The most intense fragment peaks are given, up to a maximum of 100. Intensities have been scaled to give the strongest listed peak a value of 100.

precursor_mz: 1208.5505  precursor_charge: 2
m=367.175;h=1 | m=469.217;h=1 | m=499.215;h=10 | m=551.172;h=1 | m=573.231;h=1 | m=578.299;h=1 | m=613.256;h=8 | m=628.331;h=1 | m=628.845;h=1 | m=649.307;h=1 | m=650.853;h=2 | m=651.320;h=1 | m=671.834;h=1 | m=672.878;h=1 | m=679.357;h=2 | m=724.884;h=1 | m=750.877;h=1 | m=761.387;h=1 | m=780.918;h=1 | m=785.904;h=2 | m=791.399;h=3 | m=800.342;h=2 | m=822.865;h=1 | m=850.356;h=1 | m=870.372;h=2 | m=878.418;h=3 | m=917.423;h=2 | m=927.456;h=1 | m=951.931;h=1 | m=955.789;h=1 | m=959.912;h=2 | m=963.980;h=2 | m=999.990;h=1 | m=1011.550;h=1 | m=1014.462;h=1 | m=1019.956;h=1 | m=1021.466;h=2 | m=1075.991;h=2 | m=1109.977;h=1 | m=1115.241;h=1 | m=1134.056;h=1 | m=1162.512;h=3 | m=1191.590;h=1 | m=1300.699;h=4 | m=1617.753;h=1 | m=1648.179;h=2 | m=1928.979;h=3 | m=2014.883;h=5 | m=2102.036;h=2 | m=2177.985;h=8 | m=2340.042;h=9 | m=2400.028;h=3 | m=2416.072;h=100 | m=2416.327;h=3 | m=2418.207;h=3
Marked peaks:
499.215: y(4)
613.256: y(5)
791.399: b(8)
870.372: y(7)
878.418: b(9)
1162.512: b(20)-NH3(2+)
1617.753: b(15)
2014.883: b(18)
2177.985: b(19)
2416.072: p
Peptide call: LSYGGVDVSDKFDYAWNPYYG (fairly confident, 90%)
PTMs: none
Chemical formula: C114H150N24O35
Calculated monoisotopic mass: 2415.0695 Da
Cleavages seen: 8 of 20
Observed mass: 2415.086 Da
Termini: one end was not made by the enzyme

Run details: The digesting enzyme was trypsin. Spectra were recorded on timsTOF Pro using CID fragmentation.